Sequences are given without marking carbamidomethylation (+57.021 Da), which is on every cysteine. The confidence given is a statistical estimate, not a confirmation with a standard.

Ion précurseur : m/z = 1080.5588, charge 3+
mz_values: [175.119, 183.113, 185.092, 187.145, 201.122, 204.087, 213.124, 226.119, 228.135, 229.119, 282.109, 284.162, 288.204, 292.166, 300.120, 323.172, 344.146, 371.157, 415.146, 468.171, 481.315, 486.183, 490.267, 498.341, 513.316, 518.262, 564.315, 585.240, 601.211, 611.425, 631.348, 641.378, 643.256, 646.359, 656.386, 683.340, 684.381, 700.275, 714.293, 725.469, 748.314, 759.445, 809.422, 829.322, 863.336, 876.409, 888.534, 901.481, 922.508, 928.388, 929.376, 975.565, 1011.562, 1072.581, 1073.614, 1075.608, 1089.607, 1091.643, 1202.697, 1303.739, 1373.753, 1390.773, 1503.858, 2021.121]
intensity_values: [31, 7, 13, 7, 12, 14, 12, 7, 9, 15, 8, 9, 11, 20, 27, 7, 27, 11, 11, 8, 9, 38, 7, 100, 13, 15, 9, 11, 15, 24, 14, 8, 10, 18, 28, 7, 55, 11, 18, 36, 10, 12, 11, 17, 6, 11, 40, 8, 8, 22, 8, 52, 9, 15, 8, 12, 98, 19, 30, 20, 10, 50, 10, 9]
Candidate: LDDPSDADVYKPSLGYISTLNSYNLPILR, near certain, 99%
PTMs: none | Molecular formula: C146H227N35O48 | Calculated monoisotopic mass: 3238.6398 Da | Bonds covered: 19 of 28 | Protein's organism: Arabidopsis thaliana | Cleavage: one end was not made by the enzyme | Order not fixed by the main ion series: L1-D2, P4-D6, Y10-K11, P12-Y16, P26-I27
Interpreted peaks:
y1	175.119
y2	288.204
y4	498.341
y5	611.425
y6	725.469
y7	888.534
y8	975.565
y9	1089.607
y10	1202.697
y11	1303.739
y12	1390.773
y13	1503.858
y18	2021.121
b2	229.119
b3	344.146
b6	643.256
b7	714.293
b8	829.322
b9	928.388
y4-NH3	481.315
y9-NH3	1072.581
y12-NH3	1373.753
a2	201.122
int(PS)	185.092
int(LN)	228.135
int(DPS-H2O)	282.109
int(YK)	292.166
int(DPS)	300.120
int(PSDA)	371.157
int(DDPS)	415.146
int(PSDAD)	486.183
int(PSLGY)	518.262
int(PSLGYI)	631.348

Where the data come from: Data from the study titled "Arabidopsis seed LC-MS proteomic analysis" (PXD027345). The sample material stems from Arabidopsis thaliana. The sample: strain: Columbia-0; material: germinating seeds; genotype: wild type; extract: total protein, chloroform/methanol precipitation, tryptic digest. Digestion: trypsin. Run on Q Exactive HF, fragmented with HCD.